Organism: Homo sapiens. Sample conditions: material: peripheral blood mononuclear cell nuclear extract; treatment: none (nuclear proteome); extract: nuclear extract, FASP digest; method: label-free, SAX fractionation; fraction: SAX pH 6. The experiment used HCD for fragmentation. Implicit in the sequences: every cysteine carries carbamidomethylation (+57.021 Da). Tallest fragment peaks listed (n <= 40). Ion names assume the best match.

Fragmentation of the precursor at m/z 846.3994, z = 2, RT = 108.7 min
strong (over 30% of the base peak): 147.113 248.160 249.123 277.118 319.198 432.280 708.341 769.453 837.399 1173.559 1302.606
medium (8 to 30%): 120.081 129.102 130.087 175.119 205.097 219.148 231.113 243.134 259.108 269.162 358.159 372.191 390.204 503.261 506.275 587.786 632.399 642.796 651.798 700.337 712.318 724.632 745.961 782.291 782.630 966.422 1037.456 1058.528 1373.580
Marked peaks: 147.113 = y1 +K; 248.160 = y2 +T; 319.198 = y3 +A; 432.280 = y4 +L; 632.399 = y6 +TV; 769.453 = y7 +H; 1058.528 = y9 +CE; 1173.559 = y10 +D; 1302.606 = y11 +E; 651.798 = y11^2+; 708.341 = y12^2+ +I; 277.118 = b2 +EF; 390.204 = b3 +I; 1373.580 = b11; 129.102 = y1-H2O; 130.087 = y1-NH3; 642.796 = y11-H2O^2+; 259.108 = b2-H2O; 372.191 = b3-H2O; 249.123 = a2; 837.399 = precursor-H2O^2+; 243.134 = internal IE; 358.159 = internal IED; 120.081 = imm. F
Putative IDs:
1) EFIEDCEHTVLATK [near certain]
Chemical formula: C73H114N18O26S
Calculated mass: 1690.7872 Da
Precursor mass error: -1.8 ppm
Share of listed intensity explained: 79%
Bond coverage: 10 of 13
Organism: Homo sapiens
Measured neutral mass: 1690.784 Da
Stretches of unproven order: E1-F2, C6-E7, T9-V10